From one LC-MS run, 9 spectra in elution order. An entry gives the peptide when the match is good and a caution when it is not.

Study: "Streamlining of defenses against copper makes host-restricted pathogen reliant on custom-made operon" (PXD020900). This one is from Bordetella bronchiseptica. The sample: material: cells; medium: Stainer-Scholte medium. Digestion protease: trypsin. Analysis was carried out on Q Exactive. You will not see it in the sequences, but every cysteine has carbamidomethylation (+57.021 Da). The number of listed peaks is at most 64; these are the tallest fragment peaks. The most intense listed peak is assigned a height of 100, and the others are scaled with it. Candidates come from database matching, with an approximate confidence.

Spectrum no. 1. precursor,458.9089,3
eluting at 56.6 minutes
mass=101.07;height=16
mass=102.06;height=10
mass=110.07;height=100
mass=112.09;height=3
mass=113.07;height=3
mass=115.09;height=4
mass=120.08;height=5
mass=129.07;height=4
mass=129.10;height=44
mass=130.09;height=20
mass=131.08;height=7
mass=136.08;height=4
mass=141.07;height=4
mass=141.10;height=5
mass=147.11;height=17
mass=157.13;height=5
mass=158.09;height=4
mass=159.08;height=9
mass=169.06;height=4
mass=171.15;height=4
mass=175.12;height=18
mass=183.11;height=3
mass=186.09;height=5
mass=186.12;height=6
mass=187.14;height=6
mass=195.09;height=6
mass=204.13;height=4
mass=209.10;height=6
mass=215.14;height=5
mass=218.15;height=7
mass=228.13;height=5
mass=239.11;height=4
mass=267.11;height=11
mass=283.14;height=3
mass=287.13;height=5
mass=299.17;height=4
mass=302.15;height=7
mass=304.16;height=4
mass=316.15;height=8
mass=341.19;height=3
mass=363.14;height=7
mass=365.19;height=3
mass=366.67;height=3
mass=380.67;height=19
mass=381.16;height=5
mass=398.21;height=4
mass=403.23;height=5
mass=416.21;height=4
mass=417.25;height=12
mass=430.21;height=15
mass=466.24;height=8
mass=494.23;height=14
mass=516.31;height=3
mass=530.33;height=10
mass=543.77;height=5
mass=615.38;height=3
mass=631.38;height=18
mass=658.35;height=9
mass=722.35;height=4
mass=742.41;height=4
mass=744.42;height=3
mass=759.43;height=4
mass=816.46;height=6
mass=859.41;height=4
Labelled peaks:
- y1, 147.11
- y2, 218.15
- y4, 403.23
- y5, 516.31
- y6, 615.38
- y7, 744.42
- b2, 267.11
- b3, 381.16
- b4, 494.23
- b5++, 316.15
- b6++, 380.67
- b7, 859.41
- b7++, 430.21
- b9++, 543.77
- y1-H2O, 129.10
- y1-NH3, 130.09
- b3-H2O, 363.14
- a2, 239.11
- a4, 466.24
- int(NA-CO), 158.09
- int(NA), 186.09
- int(NL), 228.13
- int(INA), 299.17
- int(NLH), 365.19
- immonium E, 102.06
- immonium H, 110.07
What it could be: {"HENLHEVINAAK": "firm"}
Formula: C59H95N19O19 | Mass error: -0.2 ppm | Matched intensity: 59%

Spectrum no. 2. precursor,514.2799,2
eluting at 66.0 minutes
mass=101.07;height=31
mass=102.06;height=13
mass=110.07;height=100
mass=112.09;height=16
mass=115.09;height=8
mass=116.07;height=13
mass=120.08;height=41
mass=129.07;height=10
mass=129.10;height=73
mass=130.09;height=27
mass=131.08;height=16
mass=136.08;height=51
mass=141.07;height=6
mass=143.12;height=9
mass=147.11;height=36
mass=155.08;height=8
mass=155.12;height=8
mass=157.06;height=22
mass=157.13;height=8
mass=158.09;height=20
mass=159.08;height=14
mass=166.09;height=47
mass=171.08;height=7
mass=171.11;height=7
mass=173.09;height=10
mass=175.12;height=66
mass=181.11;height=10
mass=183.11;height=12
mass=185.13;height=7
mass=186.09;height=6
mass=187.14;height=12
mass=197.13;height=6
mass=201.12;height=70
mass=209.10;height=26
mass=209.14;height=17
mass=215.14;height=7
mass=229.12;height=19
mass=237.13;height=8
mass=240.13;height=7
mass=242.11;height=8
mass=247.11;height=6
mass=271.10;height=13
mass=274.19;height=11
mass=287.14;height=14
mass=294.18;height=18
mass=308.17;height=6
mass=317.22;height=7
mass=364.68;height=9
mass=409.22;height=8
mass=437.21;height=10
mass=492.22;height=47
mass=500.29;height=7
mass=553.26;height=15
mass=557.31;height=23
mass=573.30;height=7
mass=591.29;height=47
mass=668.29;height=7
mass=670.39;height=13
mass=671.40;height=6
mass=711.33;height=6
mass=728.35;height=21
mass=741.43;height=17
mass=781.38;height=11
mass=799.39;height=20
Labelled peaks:
- y1, 175.12
- y2, 274.19
- y4, 500.29
- y5, 557.31
- y6, 670.39
- y7, 741.43
- b2, 159.08
- b3, 287.14
- y1-NH3, 158.09
- b2-H2O, 141.07
- a2, 131.08
- immonium Q, 101.07
- immonium E, 102.06
- immonium R-NH3, 112.09
What it could be: {"SAQALGPEVR": "firm"}
Formula: C43H74N14O15 | Mass error: -0.5 ppm | Matched intensity: 22%
Likely interfering peptide: DIAHVGMER (2+), giving b2 229.12, b4 437.21, y4 492.22, y5 591.29, y6 728.35, y7 799.39

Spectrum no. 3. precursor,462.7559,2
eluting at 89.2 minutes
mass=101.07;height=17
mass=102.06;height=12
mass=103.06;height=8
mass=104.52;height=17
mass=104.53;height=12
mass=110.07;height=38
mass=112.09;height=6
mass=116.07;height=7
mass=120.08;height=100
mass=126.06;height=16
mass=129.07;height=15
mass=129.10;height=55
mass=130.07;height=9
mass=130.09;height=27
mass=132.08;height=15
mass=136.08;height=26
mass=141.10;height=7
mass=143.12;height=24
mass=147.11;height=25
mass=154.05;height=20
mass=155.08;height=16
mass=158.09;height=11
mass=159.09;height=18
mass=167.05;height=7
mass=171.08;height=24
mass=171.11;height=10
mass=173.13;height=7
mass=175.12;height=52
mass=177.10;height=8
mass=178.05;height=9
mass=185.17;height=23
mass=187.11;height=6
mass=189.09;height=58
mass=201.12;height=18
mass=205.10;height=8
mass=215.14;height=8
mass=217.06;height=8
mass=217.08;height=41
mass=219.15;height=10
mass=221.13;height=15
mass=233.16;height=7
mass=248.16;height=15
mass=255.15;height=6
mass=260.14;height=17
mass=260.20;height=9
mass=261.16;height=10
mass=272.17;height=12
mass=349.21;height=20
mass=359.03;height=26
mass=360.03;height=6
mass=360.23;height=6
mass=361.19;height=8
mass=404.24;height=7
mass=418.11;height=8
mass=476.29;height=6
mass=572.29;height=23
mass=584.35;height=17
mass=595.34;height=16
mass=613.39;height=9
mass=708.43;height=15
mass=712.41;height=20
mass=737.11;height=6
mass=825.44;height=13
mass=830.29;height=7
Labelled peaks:
- y1, 147.11
- y2, 248.16
- y3, 349.21
- y5, 595.34
- y6, 708.43
- b2, 217.08
- y1-H2O, 129.10
- y1-NH3, 130.09
- a2, 189.09
- int(LFV), 360.23
- immonium E, 102.06
- immonium F, 120.08
What it could be: {"SELFVTTK": "firm"}
Formula: C42H69N9O14 | Mass error: +0.9 ppm | Matched intensity: 35%

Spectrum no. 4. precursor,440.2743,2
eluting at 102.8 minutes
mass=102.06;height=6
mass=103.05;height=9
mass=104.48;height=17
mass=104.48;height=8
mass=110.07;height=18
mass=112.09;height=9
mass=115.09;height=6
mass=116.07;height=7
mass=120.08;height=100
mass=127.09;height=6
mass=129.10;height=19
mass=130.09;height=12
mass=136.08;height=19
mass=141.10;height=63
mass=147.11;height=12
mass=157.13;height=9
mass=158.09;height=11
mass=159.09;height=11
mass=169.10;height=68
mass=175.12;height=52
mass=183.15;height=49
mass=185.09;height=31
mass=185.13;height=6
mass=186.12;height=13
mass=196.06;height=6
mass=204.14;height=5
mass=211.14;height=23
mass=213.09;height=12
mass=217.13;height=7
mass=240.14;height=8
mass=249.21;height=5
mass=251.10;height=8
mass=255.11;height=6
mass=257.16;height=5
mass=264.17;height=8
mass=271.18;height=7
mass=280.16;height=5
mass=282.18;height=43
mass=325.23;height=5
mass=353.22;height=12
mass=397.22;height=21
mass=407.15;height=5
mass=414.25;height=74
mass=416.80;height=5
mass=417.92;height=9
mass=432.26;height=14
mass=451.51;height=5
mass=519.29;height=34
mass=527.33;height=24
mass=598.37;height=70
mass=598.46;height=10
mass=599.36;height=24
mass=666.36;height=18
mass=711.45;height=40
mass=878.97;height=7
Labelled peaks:
- y1, 175.12
- y4, 414.25
- y5, 527.33
- y5++, 264.17
- y6, 598.37
- y7, 711.45
- b2, 169.10
- b3, 282.18
- b4, 353.22
- y1-NH3, 158.09
- y4-NH3, 397.22
- a2, 141.10
- a4, 325.23
- int(LA-CO), 157.13
- int(PL-CO), 183.15
- int(LA), 185.13
- int(PL), 211.14
- int(PAA), 240.14
- immonium R-NH3, 112.09
What it could be: {"APLALPAAR": "firm"}
Formula: C40H70N12O10 | Mass error: +0.3 ppm | Matched intensity: 55%

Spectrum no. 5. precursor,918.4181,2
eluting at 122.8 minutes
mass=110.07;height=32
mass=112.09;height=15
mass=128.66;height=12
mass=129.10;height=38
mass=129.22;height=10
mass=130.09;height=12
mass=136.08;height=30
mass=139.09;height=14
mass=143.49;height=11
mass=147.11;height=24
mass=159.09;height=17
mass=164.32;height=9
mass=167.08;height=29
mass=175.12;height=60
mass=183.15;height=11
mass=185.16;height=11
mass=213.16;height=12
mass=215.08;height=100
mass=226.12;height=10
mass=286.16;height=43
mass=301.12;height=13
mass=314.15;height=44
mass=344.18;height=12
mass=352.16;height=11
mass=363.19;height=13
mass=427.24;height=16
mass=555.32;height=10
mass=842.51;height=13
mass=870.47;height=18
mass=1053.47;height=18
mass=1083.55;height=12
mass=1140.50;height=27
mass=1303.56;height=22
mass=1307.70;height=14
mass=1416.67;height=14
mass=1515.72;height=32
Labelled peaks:
- y1, 175.12
- y9, 1053.47
- y10, 1140.50
- y11, 1303.56
- y12, 1416.67
- y13, 1515.72
- immonium R-NH3, 112.09
- immonium Y, 136.08
What it could be: {"[Acetyl]-MM[Oxidation]VLYSGTTCPFSQR": "tentative", "[Acetyl]-M[Oxidation]MVLYSGTTCPFSQR": "tentative"}

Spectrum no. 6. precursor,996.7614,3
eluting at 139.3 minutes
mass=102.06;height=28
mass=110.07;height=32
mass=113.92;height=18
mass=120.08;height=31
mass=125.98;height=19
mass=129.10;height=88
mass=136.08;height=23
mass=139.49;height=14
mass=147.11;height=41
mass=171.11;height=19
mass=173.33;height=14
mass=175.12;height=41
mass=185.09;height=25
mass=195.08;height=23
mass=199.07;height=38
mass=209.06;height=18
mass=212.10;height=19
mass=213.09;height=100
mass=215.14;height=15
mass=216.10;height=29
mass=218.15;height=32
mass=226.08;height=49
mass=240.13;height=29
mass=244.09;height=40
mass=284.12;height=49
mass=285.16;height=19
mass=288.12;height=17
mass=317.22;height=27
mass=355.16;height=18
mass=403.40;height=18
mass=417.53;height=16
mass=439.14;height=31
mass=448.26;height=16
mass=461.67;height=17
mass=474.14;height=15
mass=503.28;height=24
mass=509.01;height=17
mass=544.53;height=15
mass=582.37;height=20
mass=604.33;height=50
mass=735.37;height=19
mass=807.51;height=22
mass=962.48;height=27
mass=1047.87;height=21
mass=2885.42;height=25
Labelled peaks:
- y1, 147.11
- y2, 218.15
- y3, 317.22
- y5, 503.28
- y6, 604.33
- y7, 735.37
- b2, 244.09
- y1-H2O, 129.10
- b2-H2O, 226.08
- b4-NH3, 439.14
- a1, 102.06
- a2, 216.10
- int(PDA), 284.12
- int(TGE), 288.12
- int(PDAA), 355.16
- immonium F, 120.08
What it could be: {"ENPDAATQNDDEKFDSDM[Oxidation]TLMTGEVAK": "good"}
Formula: C121H190N32O52S2 | Mass error: -0.8 ppm | Matched intensity: 45%

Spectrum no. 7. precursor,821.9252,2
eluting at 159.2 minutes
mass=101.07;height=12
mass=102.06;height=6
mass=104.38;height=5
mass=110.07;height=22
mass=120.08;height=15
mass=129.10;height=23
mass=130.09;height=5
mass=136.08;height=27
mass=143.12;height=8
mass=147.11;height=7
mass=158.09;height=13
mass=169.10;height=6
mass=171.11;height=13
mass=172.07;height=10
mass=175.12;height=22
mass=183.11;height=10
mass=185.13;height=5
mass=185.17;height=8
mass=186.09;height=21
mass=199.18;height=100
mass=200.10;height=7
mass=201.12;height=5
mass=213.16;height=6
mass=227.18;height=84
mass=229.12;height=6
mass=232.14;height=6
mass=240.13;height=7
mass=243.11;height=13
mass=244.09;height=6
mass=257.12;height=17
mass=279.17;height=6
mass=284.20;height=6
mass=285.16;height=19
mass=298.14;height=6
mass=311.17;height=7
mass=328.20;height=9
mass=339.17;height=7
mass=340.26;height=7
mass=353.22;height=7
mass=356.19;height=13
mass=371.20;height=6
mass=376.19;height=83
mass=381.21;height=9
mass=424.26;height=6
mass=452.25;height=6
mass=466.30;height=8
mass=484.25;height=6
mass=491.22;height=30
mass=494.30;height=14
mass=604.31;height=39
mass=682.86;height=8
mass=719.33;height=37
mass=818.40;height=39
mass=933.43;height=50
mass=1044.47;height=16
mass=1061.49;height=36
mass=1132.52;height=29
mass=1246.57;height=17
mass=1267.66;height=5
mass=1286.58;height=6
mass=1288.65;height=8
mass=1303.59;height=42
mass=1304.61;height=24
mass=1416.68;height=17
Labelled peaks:
- y1, 175.12
- y2, 232.14
- y4, 376.19
- y5, 491.22
- y6, 604.31
- y7, 719.33
- y8, 818.40
- y9, 933.43
- y10, 1061.49
- y11, 1132.52
- y12, 1246.57
- y13, 1303.59
- y14, 1416.68
- b2, 227.18
- b3, 340.26
- b12, 1267.66
- y1-NH3, 158.09
- b5-NH3, 494.30
- a2, 199.18
- int(LG-CO), 143.12
- int(LG), 171.11
- int(GN), 172.07
- int(NA), 186.09
- int(AQ), 200.10
- int(DI-CO), 201.12
- int(DI), 229.12
- int(GNA), 243.11
- int(QD), 244.09
- int(LLG), 284.20
- int(LGN), 285.16
- int(LGNA), 356.19
- immonium Q, 101.07
What it could be: {"LLLGNAQDVDIDGSGR": "firm"}
Formula: C68H115N21O26 | Mass error: +2.2 ppm | Matched intensity: 72%

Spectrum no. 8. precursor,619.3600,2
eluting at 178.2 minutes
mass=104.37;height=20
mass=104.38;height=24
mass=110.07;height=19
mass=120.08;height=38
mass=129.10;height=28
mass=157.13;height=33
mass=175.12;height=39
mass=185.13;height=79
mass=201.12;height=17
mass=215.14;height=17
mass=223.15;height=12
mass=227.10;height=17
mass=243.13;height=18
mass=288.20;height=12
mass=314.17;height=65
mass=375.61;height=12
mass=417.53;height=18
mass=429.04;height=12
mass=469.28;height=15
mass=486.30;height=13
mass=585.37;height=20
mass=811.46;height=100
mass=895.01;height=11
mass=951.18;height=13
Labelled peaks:
- y1, 175.12
- y2, 288.20
- y4, 486.30
- y5, 585.37
- y7, 811.46
- b2, 185.13
- b3, 314.17
- y4-NH3, 469.28
- a2, 157.13
- int(TL), 215.14
- int(PE), 227.10
- int(EL), 243.13
What it could be: {"LAELPEVPTLR": "firm"}
Formula: C56H96N14O17 | Mass error: -1.9 ppm | Matched intensity: 66%

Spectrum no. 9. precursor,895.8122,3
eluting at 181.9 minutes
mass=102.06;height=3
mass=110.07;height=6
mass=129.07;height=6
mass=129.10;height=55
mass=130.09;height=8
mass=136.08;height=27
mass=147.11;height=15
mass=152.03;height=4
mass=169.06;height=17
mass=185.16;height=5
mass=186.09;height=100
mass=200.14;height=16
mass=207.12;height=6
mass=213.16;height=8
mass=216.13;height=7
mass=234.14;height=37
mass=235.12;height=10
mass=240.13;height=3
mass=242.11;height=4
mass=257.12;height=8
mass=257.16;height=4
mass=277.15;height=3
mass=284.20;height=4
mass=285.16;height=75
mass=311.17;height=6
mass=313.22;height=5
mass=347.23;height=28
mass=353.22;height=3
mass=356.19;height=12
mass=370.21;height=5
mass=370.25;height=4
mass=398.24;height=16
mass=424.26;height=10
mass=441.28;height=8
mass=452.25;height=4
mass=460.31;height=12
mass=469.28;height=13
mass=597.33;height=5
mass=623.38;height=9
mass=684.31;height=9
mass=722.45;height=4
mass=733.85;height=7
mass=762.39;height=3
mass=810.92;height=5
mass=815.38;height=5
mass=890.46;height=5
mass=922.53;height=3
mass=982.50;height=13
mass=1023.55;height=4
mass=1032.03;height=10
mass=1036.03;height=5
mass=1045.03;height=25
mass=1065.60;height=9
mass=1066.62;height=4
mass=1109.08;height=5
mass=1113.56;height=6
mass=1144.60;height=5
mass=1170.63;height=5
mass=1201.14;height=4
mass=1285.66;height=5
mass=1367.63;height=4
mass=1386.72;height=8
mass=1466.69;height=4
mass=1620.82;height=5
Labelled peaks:
- y1, 147.11
- y2, 234.14
- y3, 347.23
- y4, 460.31
- y5, 623.38
- y6, 722.45
- y8, 922.53
- y10, 1170.63
- y11, 1285.66
- y12, 1386.72
- y13++, 762.39
- y14, 1620.82
- y14++, 810.92
- y19++, 1045.03
- y20++, 1109.08
- y21++, 1144.60
- y22++, 1201.14
- b2, 186.09
- b3, 285.16
- b4, 398.24
- b5, 469.28
- b11, 1065.60
- b19++, 982.50
- b20++, 1032.03
- b21++, 1113.56
- y1-H2O, 129.10
- y1-NH3, 130.09
- y2-H2O, 216.13
- y19-H2O++, 1036.03
- b2-NH3, 169.06
- b5-NH3, 452.25
- a3, 257.16
- a4, 370.25
- a5, 441.28
- int(VL-CO), 185.16
- int(AK), 200.14
- int(PH-CO), 207.12
- int(VL), 213.16
- int(PH), 235.12
- int(PGS), 242.11
- int(YI), 277.15
- int(VLA), 284.20
- int(LAK), 313.22
- int(KPGS), 370.21
- immonium E, 102.06
- immonium H, 110.07
- immonium Y, 136.08
What it could be: {"GQVLAKPGSINPHTDFTAEVYILSK": "firm"}
Formula: C122H193N31O37 | Mass error: -1.0 ppm | Matched intensity: 86%